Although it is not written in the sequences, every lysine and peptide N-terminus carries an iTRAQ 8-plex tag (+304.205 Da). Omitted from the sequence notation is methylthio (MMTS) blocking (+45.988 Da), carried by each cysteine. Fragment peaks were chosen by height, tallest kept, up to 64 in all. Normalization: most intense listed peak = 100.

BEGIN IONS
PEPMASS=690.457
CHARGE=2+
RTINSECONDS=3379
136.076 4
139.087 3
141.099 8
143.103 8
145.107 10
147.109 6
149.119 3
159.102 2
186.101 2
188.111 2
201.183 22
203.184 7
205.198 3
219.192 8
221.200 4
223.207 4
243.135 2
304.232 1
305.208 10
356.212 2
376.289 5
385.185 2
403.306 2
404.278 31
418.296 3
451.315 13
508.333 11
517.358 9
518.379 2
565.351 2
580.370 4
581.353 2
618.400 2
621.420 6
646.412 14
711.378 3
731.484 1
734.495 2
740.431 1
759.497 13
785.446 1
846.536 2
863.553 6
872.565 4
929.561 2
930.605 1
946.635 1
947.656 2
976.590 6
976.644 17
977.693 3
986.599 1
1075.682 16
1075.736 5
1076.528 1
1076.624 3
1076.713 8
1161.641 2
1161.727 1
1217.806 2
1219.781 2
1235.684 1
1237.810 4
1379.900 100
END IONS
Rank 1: VLEILGK
Match probability: 0.99
PTMs: only the fixed ones
Monoisotopic mass: 1378.9009 Da
Matched intensity: 57%
Cleavages seen: 6 of 6
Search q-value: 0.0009
From protein: Nicotinamide phosphoribosyltransferase (NAMPT, P43490)
Protein positions: 324-330
Measured neutral mass: 1378.899 Da
Order not shown by the fragments: none
Peak annotations:
whole tag 305.21
a1 376.29
b1 404.28
y1 451.32
y2 508.33
b2 517.36
a3 618.40
y3 621.42
b3 646.41
y4 734.50
b4 759.50
y5-NH3 846.54
y5 863.55
b5 872.57
y6 976.64
p 1379.90

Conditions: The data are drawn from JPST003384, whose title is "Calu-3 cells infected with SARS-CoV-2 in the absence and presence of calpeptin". Sampled organism(s): Homo sapiens. Sample details: strain: Calu-3; material: cells. The protease used was trypsin. The mass spectrometer was TripleTOF 5600.